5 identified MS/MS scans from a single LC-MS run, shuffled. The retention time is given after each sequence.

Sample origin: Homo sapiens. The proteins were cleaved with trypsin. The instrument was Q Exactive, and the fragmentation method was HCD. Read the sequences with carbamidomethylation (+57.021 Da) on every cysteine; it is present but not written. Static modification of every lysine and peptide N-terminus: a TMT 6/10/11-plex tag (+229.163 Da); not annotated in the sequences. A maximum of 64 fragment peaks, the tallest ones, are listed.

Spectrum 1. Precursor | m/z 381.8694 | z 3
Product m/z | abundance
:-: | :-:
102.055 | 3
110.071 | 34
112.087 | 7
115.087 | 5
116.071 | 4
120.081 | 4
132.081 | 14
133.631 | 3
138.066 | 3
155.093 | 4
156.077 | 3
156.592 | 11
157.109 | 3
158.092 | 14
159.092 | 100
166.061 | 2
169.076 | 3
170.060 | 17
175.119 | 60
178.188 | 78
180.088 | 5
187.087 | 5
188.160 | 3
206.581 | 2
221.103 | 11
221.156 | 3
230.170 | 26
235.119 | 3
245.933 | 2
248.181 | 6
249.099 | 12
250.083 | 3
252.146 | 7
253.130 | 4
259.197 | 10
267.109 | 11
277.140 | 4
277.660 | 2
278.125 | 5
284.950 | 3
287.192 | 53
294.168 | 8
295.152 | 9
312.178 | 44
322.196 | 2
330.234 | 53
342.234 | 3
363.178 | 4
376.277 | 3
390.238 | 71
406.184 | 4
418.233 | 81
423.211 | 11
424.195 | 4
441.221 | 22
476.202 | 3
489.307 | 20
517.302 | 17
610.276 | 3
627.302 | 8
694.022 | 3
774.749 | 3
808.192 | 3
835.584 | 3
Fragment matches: [(175.119, "y1 +R"), (312.178, "y2 +H"), (156.592, "y2++"), (441.221, "y3 +E"), (627.302, "y4 +W"), (287.192, "b1 +G"), (418.233, "b2 +M"), (517.302, "b3 +V"), (157.109, "y1-H2O"), (158.092, "y1-NH3"), (294.168, "y2-H2O"), (295.152, "y2-NH3"), (423.211, "y3-H2O"), (424.195, "y3-NH3"), (610.276, "y4-NH3"), (259.197, "a1"), (390.238, "a2"), (489.307, "a3"), (249.099, "internal EH-H2O"), (267.109, "internal EH"), (102.055, "immonium E"), (110.071, "immonium H"), (112.087, "immonium R-NH3"), (159.092, "immonium W"), (230.170, "whole tag")]
Sequences that fit:
* GMVWEHR: 0.99
Elution time: 52.3 minutes

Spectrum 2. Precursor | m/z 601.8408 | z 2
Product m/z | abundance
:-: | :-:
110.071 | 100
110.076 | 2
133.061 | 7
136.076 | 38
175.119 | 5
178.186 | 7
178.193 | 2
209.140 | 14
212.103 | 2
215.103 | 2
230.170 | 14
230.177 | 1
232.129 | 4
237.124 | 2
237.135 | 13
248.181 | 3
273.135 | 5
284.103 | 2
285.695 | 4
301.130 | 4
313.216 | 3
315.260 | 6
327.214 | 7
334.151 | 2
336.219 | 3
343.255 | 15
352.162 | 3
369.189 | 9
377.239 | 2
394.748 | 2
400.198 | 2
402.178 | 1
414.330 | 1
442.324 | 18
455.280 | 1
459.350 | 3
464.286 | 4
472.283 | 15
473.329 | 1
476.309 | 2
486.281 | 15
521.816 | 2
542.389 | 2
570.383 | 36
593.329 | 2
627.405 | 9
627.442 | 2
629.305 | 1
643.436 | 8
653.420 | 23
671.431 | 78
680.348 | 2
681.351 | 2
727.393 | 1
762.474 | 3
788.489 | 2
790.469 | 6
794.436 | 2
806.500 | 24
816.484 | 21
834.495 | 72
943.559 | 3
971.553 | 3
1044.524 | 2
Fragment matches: [(133.061, "y1 +N"), (232.129, "y2 +V"), (369.189, "y3 +H"), (343.255, "b1 +I"), (442.324, "b2 +V"), (570.383, "b3 +Q"), (671.431, "b4 +T"), (834.495, "b5 +Y"), (971.553, "b6 +H"), (486.281, "b6++"), (215.103, "y2-NH3"), (352.162, "y3-NH3"), (653.420, "b4-H2O"), (816.484, "b5-H2O"), (315.260, "a1"), (414.330, "a2"), (542.389, "a3"), (643.436, "a4"), (806.500, "a5"), (943.559, "a6"), (593.329, "prec-NH3++"), (209.140, "internal HV-CO"), (237.135, "internal HV"), (273.135, "internal YH-CO"), (301.130, "internal YH"), (400.198, "internal YHV"), (402.178, "internal TYH"), (110.071, "immonium H"), (136.076, "immonium Y"), (230.170, "whole tag")]
Sequences that fit:
* IVQTYHVN: 0.99
Elution time: 57.4 minutes

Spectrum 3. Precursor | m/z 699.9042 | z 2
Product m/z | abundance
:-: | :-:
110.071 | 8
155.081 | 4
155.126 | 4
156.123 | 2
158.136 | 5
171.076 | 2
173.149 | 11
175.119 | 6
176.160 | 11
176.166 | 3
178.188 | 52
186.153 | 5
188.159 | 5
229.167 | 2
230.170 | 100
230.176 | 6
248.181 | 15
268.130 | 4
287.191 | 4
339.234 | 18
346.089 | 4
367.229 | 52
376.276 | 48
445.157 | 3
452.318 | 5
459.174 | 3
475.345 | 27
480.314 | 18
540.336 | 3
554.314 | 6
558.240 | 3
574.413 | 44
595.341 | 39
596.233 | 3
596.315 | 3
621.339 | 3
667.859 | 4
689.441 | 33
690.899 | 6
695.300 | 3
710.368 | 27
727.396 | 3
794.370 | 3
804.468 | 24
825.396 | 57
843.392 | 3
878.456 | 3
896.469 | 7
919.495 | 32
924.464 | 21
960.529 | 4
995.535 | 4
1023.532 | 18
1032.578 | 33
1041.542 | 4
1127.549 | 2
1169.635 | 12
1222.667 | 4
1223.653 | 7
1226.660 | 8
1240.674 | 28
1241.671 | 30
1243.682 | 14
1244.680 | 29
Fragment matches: [(376.276, "y1 +K"), (475.345, "y2 +V"), (574.413, "y3 +V"), (689.441, "y4 +D"), (804.468, "y5 +D"), (919.495, "y6 +N[Deamidated]"), (1032.578, "y7 +L"), (367.229, "b1 +H"), (480.314, "b2 +L"), (595.341, "b3 +N[Deamidated]"), (710.368, "b4 +D"), (825.396, "b5 +D"), (924.464, "b6 +V"), (1023.532, "b7 +V"), (339.234, "a1"), (452.318, "a2"), (896.469, "a6"), (995.535, "a7"), (690.899, "prec-H2O++"), (346.089, "internal N[Deamidated]DD"), (445.157, "internal N[Deamidated]DDV"), (459.174, "internal LN[Deamidated]DD"), (110.071, "immonium H"), (230.170, "whole tag")]
Sequences that fit:
* HLN[Deamidated]DDVVK: 0.99
Elution time: 51.9 minutes

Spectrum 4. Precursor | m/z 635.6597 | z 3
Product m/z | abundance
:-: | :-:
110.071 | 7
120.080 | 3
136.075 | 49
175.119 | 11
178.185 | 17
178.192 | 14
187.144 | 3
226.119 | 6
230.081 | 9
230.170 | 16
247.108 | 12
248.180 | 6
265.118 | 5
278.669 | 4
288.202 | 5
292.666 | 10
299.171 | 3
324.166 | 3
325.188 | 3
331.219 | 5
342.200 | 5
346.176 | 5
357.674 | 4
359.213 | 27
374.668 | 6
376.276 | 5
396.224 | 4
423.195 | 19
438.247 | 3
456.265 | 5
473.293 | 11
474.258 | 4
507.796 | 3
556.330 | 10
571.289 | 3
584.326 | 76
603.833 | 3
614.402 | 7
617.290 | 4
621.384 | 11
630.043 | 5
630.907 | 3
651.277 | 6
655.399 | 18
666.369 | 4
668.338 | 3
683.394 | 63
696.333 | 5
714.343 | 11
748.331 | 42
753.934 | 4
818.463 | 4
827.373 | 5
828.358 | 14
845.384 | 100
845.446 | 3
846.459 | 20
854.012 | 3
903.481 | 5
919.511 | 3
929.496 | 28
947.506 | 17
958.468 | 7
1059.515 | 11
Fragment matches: [(651.277, "y5"), (748.331, "y6 +P"), (374.668, "y6++"), (845.384, "y7 +P"), (423.195, "y7++"), (958.468, "y8 +L"), (1059.515, "y9 +T"), (359.213, "b1 +E"), (456.265, "b2 +P"), (584.326, "b3 +Q"), (683.394, "b4 +V"), (846.459, "b5 +Y"), (947.506, "b6 +T"), (827.373, "y7-H2O"), (828.358, "y7-NH3"), (666.369, "b4-NH3"), (929.496, "b6-H2O"), (331.219, "a1"), (556.330, "a3"), (655.399, "a4"), (818.463, "a5"), (919.511, "a6"), (226.119, "internal PQ"), (247.108, "internal YT-H2O"), (265.118, "internal YT"), (325.188, "internal PQV"), (438.247, "internal PPSR"), (696.333, "internal PPSREE"), (136.075, "immonium Y"), (230.170, "whole tag")]
Sequences that fit:
* EPQVYTLPPSREEM: 0.99
Elution time: 71.8 minutes

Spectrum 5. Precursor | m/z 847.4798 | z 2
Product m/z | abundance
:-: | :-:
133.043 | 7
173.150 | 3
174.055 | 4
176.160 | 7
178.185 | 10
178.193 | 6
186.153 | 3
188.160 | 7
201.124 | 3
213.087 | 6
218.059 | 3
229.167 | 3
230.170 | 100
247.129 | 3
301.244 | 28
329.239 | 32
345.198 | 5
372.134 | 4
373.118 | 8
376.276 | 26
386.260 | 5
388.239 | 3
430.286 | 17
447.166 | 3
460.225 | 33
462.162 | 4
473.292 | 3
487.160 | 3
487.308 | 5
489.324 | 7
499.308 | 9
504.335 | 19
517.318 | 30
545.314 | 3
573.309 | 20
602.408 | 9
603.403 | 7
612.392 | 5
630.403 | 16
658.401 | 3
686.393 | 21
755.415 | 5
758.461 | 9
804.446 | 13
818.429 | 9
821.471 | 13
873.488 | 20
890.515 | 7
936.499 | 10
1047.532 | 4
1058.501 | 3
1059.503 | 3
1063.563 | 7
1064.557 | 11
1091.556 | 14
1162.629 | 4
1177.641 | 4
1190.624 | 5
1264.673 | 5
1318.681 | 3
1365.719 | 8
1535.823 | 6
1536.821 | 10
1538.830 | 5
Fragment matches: [(376.276, "y1 +K"), (504.335, "y2 +Q"), (603.403, "y3 +V"), (821.471, "y4 +W[Dioxidation]"), (936.499, "y5 +D"), (1064.557, "y6 +Q"), (1177.641, "y7 +I"), (1264.673, "y8 +S"), (1365.719, "y9 +T"), (329.239, "b1 +V"), (430.286, "b2 +T"), (517.318, "b3 +S"), (630.403, "b4 +I"), (758.461, "b5 +Q"), (873.488, "b6 +D"), (1091.556, "b7 +W[Dioxidation]"), (1190.624, "b8 +V"), (1318.681, "b9 +Q"), (487.308, "y2-NH3"), (804.446, "y4-NH3"), (1047.532, "y6-NH3"), (499.308, "b3-H2O"), (612.392, "b4-H2O"), (301.244, "a1"), (489.324, "a3"), (602.408, "a4"), (1063.563, "a7"), (1162.629, "a8"), (201.124, "internal SI"), (462.162, "internal QDW[Dioxidation]"), (230.170, "whole tag")]
Sequences that fit:
* VTSIQDW[Dioxidation]VQK: 0.90
Elution time: 82.7 minutes